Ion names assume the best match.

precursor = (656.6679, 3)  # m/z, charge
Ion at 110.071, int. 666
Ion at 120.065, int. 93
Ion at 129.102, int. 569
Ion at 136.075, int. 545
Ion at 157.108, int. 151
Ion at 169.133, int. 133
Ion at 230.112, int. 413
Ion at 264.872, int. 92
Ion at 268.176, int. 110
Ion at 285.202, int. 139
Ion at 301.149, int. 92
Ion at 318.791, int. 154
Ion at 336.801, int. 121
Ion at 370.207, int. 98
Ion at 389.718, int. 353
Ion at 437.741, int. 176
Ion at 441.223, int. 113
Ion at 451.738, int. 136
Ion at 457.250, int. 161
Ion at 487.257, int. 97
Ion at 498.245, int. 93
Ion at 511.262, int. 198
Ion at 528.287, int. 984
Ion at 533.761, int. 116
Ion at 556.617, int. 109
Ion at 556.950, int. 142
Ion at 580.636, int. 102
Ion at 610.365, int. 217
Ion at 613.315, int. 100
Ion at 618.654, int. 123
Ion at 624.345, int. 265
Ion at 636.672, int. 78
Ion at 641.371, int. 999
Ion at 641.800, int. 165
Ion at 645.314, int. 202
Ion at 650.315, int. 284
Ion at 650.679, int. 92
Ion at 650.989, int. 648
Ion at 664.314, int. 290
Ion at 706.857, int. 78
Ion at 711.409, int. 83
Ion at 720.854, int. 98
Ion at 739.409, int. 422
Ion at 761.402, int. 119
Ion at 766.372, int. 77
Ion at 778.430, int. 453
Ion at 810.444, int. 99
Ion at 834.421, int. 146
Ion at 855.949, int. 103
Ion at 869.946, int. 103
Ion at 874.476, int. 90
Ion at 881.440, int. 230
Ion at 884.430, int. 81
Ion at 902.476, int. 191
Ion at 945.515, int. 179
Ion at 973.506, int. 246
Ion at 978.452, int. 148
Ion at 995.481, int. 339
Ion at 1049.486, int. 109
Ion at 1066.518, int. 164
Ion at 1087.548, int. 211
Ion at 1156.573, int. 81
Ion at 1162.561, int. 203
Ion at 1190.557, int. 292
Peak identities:
ion	m/z
y2	230.112
y3	301.149
y4	457.250
y5	528.287
y6	641.371
y7	778.430
y7++	389.718
y8	881.440
y8++	441.223
y9	995.481
y9++	498.245
y10	1066.518
y10++	533.761
b2	285.202
b5	610.365
b6	739.409
b6++	370.207
b7	902.476
b7++	451.738
b8	973.506
b8++	487.257
b9	1087.548
b10	1190.557
b11++	664.314
b12++	720.854
b14++	834.421
b15++	869.946
y5-NH3	511.262
y6-NH3	624.345
y7-NH3	761.402
y9-NH3	978.452
y10-NH3	1049.486
b2-NH3	268.176
a6	711.409
a7	874.476
a8	945.515
a10	1162.561
parent-NH3+++	650.989
imm H	110.071
imm Y	136.075
Sequence: RKPVEEYANCHLARAPN (0.99)
Chemical formula: C84H134N28O25S
Calculated monoisotopic mass: 1966.9796 Da
Share of listed intensity explained: 76%
Protein match: Serotransferrin (TF, P02787)
Species: Homo sapiens
Observed mass: 1966.982 Da
Residues the ladder does not order: R1-K2, P3-E5, P16-N17

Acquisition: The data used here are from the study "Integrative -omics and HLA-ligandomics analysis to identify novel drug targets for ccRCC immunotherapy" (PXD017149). Species of origin: Homo sapiens. Sample details: material: tumor tissue; clinical group: clear cell renal cell carcinoma; extract: HLA class II peptides (Tü39 and L243 immunoprecipitation). These peptides were analyzed without prior protease digestion. MS instrument: LTQ Orbitrap | fragmentation: HCD.